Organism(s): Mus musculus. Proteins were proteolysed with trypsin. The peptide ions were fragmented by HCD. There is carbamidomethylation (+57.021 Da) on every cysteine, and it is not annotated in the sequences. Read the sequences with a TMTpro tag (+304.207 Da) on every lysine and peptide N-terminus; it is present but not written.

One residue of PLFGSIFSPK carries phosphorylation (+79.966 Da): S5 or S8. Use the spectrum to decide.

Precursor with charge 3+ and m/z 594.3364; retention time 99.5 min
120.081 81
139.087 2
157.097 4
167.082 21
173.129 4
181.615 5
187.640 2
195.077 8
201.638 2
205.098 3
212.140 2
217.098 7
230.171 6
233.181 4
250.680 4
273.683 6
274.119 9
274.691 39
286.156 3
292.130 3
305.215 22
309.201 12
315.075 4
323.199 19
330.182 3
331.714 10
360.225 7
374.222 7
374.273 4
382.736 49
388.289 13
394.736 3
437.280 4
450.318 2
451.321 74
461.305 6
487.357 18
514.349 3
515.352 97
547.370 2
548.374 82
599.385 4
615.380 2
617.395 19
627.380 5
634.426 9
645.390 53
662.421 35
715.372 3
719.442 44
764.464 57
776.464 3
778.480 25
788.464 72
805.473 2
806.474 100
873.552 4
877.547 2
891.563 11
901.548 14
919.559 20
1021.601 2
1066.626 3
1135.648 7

It is on S8, making the peptide PLFGSIFS[+79.9663]PK. y3 at 715.372, b5 at 806.474 and b6 at 919.559 can be explained by S8 but not by S5.

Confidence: high, 99%
Ion assignments: {"806.474": "b5", "515.352": "b2", "548.374": "y2", "120.081": "immonium F", "451.321": "y1", "788.464": "b5-H2O", "764.464": "y4-H3PO4", "382.736": "y4-H3PO4^2+", "719.442": "b4", "274.691": "y2^2+", "662.421": "b3", "778.480": "a5", "305.215": "cleaved tag", "919.559": "b6", "617.395": "y3-H3PO4", "487.357": "a2", "901.548": "b6-H2O", "309.201": "y3-H3PO4^2+", "891.563": "a6", "634.426": "a3", "274.119": "int(FGS-H2O)", "1135.648": "b8-H3PO4", "315.075": "int(FS[+79.9663])", "374.273": "a1", "715.372": "y3", "205.098": "int(FG)", "1066.626": "b7", "292.130": "int(FGS)", "1021.601": "y7-H3PO4", "877.547": "y5-H3PO4"}